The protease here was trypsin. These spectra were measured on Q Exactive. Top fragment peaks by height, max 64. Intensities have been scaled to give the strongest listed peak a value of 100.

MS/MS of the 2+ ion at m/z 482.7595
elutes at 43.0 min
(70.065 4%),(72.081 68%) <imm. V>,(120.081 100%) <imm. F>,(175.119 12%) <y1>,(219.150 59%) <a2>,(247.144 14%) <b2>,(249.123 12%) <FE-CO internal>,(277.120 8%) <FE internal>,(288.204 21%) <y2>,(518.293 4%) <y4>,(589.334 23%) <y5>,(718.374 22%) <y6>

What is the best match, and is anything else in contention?
1. VFEATELR - 99%

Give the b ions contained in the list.
b2.

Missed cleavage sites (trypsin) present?
No missed sites.

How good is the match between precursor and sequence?
Since the calculated m/z is 482.7585, the error works out to +2.0 ppm.

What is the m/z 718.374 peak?
Peak m/z 718.374 -> y6: the last 6 residues (EATELR), charge 1+.